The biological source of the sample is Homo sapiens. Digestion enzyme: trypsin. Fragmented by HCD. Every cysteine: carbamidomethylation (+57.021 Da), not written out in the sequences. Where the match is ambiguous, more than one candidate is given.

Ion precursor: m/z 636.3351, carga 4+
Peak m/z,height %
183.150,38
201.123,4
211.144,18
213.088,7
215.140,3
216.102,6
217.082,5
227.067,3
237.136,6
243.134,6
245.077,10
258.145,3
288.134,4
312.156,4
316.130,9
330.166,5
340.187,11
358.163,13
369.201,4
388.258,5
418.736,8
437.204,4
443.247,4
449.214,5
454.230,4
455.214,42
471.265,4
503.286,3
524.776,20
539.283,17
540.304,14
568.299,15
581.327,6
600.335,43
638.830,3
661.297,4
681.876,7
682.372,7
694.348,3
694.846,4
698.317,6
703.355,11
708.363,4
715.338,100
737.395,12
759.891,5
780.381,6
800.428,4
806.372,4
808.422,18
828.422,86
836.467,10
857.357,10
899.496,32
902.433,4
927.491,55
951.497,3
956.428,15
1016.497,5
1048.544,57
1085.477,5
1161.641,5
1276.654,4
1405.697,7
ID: RNVTEDLVPIEDIPDVHPDLQK
Match probability: 99%
Other possibilities: none in contention
Modifications: none
Formula: C111H180N30O38
Protein: ATP-dependent RNA helicase DDX51 (DDX51, Q8N8A6)
Location: 190-211
Species: Homo sapiens
Precursor neutral mass: 2541.311 Da
Residues whose order the peaks leave open: R1-T4, E5-D6, D12-I13, L20-K22
Fragment assignments: 388.26 [y_3], 503.29 [y_4], 600.34 [y_5], 737.40 [y_6], 369.20 [y_6^2+], 836.47 [y_7], 418.74 [y_7^2+], 951.50 [y_8], 1048.54 [y_9], 524.78 [y_9^2+], 1276.65 [y_11], 638.83 [y_11^2+], 1405.70 [y_12], 703.36 [y_12^2+], 759.89 [y_13^2+], 808.42 [y_14^2+], 539.28 [y_14^3+], 471.27 [b_4], 715.34 [b_6], 828.42 [b_7], 927.49 [b_8], 258.15 [y_2-17], 694.35 [y_12-18^2+], 694.85 [y_12-17^2+], 698.32 [b_6-17], 800.43 [a_7], 899.50 [a_8], 183.15 [int PI-28], 201.12 [int VT], 211.14 [int PI], 213.09 [int PD], 215.14 [int IE-28], 217.08 [int ED-28], 227.07 [int ED-18], 237.14 [int VH], 243.13 [int IE], 245.08 [int ED], 312.16 [int PDV], 330.17 [int VTE], 340.19 [int PIE], 358.16 [int EDL], 449.21 [int PDVH], 454.23 [int PDLQ], 455.21 [int PIED], 568.30 [int PIEDI], 661.30 [int PDVHPD]